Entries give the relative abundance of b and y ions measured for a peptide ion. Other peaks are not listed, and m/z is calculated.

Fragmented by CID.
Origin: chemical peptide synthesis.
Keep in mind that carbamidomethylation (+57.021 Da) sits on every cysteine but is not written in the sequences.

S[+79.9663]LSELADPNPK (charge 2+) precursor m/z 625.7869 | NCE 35
244.166 13 y2
281.090 17 b2
321.166 2 y6²⁺
358.208 5 y3
368.122 12 b3
377.708 2 y7²⁺
442.230 2 y8²⁺
455.261 77 y4
485.746 7 y9²⁺
497.164 23 b4
542.288 5 y10²⁺
570.288 100 y5
610.248 53 b5
641.325 97 y6
681.286 13 b6
754.409 52 y7
796.312 25 b7
883.452 27 y8
893.365 3 b8
970.484 23 y9
1007.408 20 b9
1104.461 5 b10

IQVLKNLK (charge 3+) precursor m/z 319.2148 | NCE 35
130.602 2 y2²⁺
147.113 3 y1
242.150 28 b2
251.671 2 y4²⁺
260.197 1 y2
291.702 1 b5²⁺
308.213 9 y5²⁺
341.218 5 b3
348.724 2 b6²⁺
357.747 72 y6²⁺
374.240 6 y3
405.266 1 b7²⁺
421.777 100 y7²⁺
454.302 1 b4
502.335 6 y4
615.419 2 y5

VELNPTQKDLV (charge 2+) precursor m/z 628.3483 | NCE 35
229.118 14 b2
231.170 6 y2
342.202 8 b3
456.245 24 b4
457.751 4 y8²⁺
474.292 10 y4
513.267 67 b9²⁺
514.293 22 y9²⁺
553.298 43 b5
569.809 100 b10²⁺
578.814 8 y10²⁺
602.351 10 y5
654.346 2 b6
703.398 2 y6
782.404 12 b7
800.451 31 y7
910.499 4 b8
914.494 6 y8
1025.526 22 b9
1027.578 10 y9
1138.610 6 b10

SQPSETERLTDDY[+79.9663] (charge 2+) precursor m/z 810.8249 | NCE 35
377.074 4 y2
492.101 5 y3
593.149 6 y4
611.237 1 y9²⁺
630.273 2 b6
654.753 2 y10²⁺
680.305 11 b12²⁺
703.280 100 y11²⁺
706.233 7 y5
759.316 2 b7
767.309 3 y12²⁺
862.334 3 y6
915.417 4 b8
1028.501 6 b9
1092.425 6 y8
1129.548 7 b10
1244.575 6 b11
1405.552 23 y11

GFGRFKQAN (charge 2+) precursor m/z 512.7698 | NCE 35
204.098 7 y2
205.097 10 b2
209.614 2 b4²⁺
230.629 2 y4²⁺
283.148 4 b5²⁺
304.164 1 y5²⁺
332.156 10 y3
347.195 6 b6²⁺
382.214 10 y6²⁺
410.725 61 y7²⁺
418.220 21 b4
446.743 100 b8²⁺
460.251 17 y4
484.259 27 y8²⁺
565.288 13 b5
607.320 10 y5
693.383 78 b6
763.421 3 y6
820.442 16 y7
821.442 35 b7
892.479 7 b8

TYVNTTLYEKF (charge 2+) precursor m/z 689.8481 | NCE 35
265.118 36 b2
294.181 22 y2
350.189 6 y5²⁺
364.187 18 b3
400.713 37 y6²⁺
423.224 17 y3
451.237 5 y7²⁺
478.230 16 b4
508.258 7 y8²⁺
557.793 46 y9²⁺
579.277 27 b5
586.287 72 y4
607.309 44 b10²⁺
639.324 42 y10²⁺
680.325 20 b6
699.371 22 y5
793.409 22 b7
800.419 36 y6
901.467 26 y7
956.472 21 b8
1015.509 75 y8
1085.515 28 b9
1114.578 100 y9
1213.610 8 b10
1277.641 1 y10

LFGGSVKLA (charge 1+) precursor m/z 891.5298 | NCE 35
331.234 7 y3
375.203 1 b4
430.302 5 y4
462.235 2 b5
561.303 13 b6
574.356 1 y6
631.377 11 y7
689.398 22 b7
778.446 3 y8
802.482 100 b8

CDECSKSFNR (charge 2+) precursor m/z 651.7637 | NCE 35
276.065 15 b2
289.162 7 y2
369.698 3 y6²⁺
390.636 2 b6²⁺
405.107 31 b3
436.230 25 y3
449.714 12 y7²⁺
514.235 63 y8²⁺
523.262 100 y4
564.708 2 b9²⁺
565.138 13 b4
571.748 20 y9²⁺
738.389 37 y6
780.265 11 b6
867.297 6 b7
898.420 35 y7
1014.366 5 b8
1027.463 20 y8
1128.408 5 b9
1142.490 2 y9

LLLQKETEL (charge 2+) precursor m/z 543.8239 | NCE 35
227.175 41 b2
261.145 4 y2
340.259 12 b3
362.192 4 y3
413.755 3 b7²⁺
430.740 53 y7²⁺
468.318 12 b4
478.277 57 b8²⁺
487.282 9 y8²⁺
491.235 3 y4
596.413 4 b5
619.330 23 y5
725.456 7 b6
747.388 32 y6
826.503 19 b7
860.472 100 y7
955.546 27 b8
973.556 4 y8

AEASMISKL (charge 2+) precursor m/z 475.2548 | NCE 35
201.087 61 b2
260.197 10 y2
272.124 14 b3
347.229 22 y3
359.156 7 b4
375.215 3 y7²⁺
409.707 67 b8²⁺
439.736 3 y8²⁺
460.313 28 y4
490.197 13 b5
591.353 13 y5
603.281 25 b6
678.385 29 y6
690.313 17 b7
749.423 100 y7
818.408 68 b8
878.465 1 y8